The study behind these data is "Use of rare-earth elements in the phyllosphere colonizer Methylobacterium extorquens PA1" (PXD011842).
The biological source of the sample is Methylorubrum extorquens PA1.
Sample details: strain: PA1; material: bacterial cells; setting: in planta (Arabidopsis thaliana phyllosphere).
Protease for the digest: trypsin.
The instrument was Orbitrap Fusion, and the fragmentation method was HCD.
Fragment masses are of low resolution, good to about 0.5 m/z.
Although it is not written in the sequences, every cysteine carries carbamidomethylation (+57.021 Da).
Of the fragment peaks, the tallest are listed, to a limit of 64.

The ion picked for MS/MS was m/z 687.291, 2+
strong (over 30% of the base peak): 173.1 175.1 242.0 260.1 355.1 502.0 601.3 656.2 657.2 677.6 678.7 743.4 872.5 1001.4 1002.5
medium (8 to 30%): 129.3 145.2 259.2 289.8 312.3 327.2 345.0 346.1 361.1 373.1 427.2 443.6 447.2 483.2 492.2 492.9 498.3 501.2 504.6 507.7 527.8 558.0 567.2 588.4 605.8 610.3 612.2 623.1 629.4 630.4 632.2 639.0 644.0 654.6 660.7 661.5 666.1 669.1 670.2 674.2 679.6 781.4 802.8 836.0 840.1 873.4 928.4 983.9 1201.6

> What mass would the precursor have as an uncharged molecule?
First m/z − 1.00728, then × 2: 1372.567 Da.

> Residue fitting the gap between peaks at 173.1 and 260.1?
The two peaks differ by 87.0; this matches serine (S), residue mass 87.0.

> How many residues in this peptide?
Number of residues: 11.

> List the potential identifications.
(+43.01)-ESIEEMNHADR, probability 0.90

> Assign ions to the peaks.
a1	145.2
b1	173.1
y1	175.1
b2-H2O	242.0
b2	260.1
b3-H2O	355.1
y3	361.1
b3	373.1
y4	498.3
y8++	501.2
y9++	558.0
y10++	601.3
y5	612.2
p-H2O++	678.7
y6	743.4
y7	872.5
y7 isotope	873.4
y8	1001.4
y8 isotope	1002.5
y10	1201.6

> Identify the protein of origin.
Bacterioferritin (bfr, A0A1S1P7U4), residues 47 to 57.

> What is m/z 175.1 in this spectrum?
m/z: 175.1 | Ion: y1 | Description: the last residue (R), charge 1+

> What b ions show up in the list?
b1, b2 and b3.